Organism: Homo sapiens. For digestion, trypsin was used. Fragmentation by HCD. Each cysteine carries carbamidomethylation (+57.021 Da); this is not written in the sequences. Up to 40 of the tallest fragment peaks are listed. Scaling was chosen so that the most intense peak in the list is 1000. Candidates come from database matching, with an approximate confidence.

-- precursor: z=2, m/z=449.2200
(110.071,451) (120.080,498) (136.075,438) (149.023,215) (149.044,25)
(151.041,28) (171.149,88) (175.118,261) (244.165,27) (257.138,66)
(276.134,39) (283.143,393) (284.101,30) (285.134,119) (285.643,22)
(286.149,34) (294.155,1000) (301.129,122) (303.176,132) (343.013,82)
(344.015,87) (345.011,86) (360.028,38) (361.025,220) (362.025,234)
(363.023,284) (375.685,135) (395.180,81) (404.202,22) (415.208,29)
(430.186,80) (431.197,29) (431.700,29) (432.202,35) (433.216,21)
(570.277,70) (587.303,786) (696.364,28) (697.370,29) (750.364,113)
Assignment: FYHFQR - probable
Modified residues: none
Molecular formula: C44H56N12O9
Calculated mass: 896.4293 Da
Cleavages seen: 4 of 5
Protein's organism: Homo sapiens
Residues whose order the peaks leave open: H3-F4
Labelled peaks:
(110.071,451) [imm H] (120.080,498) [imm F] (136.075,438) [imm Y] (149.023,215) [?] (149.044,25) [?]
(151.041,28) [?] (171.149,88) [?] (175.118,261) [y1] (244.165,27) [?] (257.138,66) [int HF-CO]
(276.134,39) [int FQ] (283.143,393) [a2] (284.101,30) [?] (285.134,119) [int HF] (285.643,22) [y4-NH3++]
(286.149,34) [y2-NH3] (294.155,1000) [y4++] (301.129,122) [int YH] (303.176,132) [y2] (343.013,82) [?]
(344.015,87) [?] (345.011,86) [?] (360.028,38) [?] (361.025,220) [?] (362.025,234) [?]
(363.023,284) [?] (375.685,135) [y5++] (395.180,81) [?] (404.202,22) [?] (415.208,29) [?]
(430.186,80) [b3-H2O] (431.197,29) [?] (431.700,29) [?] (432.202,35) [?] (433.216,21) [y3-NH3]
(570.277,70) [y4-NH3] (587.303,786) [y4] (696.364,28) [?] (697.370,29) [?] (750.364,113) [y5]